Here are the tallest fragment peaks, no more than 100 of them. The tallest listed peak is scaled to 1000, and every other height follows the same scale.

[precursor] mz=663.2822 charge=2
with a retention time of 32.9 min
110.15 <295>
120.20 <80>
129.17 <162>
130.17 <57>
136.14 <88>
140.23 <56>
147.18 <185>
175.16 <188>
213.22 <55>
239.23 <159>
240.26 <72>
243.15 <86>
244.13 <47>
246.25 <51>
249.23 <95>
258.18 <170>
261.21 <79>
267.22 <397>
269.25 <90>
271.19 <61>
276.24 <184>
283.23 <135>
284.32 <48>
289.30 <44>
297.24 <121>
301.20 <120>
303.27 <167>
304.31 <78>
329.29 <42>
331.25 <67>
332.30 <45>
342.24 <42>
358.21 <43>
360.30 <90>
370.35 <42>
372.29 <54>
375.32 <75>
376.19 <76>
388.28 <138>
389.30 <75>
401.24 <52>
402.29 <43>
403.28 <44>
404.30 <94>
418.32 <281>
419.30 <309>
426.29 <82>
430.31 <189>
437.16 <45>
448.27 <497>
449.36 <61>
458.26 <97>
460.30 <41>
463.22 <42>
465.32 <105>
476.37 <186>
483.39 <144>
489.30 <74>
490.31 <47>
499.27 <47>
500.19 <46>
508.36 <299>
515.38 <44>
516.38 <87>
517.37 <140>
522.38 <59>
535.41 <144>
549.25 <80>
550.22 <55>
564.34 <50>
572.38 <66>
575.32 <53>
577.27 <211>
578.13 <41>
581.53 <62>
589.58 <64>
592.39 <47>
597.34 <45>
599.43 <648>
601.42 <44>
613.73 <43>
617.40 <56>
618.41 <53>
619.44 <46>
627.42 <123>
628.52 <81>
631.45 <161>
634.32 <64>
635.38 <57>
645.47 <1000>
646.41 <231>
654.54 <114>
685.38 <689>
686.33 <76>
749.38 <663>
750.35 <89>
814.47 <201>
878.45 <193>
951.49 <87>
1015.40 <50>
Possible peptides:
1) FYHEPSENM(+15.99)R	98%
Modified residues: oxidation on M9; Calculated mass: 1324.5506 Da; Error: -0.6 ppm; Share of listed intensity explained: 27%; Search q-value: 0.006; Order taken from the database: F1-Y2, P5-M9
Explained peaks: [(110.15, "Imm-H"), (136.14, "Imm-Y"), (175.16, "y1"), (283.23, "a2"), (418.32, "y3-H2O"), (430.31, "b3-H2O"), (448.27, "b3"), (449.36, "b3 iso1"), (508.36, "y8(2+)"), (549.25, "a4"), (577.27, "b4"), (578.13, "b4 iso1"), (634.32, "y5-H2O"), (654.54, "precursor-H2O(2+)"), (749.38, "y6"), (750.35, "y6 iso1"), (878.45, "y7"), (1015.40, "y8")]

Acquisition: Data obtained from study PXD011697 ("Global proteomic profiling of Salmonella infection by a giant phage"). organism=Salmonella phage SPN3US. enzyme=trypsin. Tandem mass spectra were obtained on Orbitrap Fusion Lumos. Fragment m/z values are accurate only to about 0.5.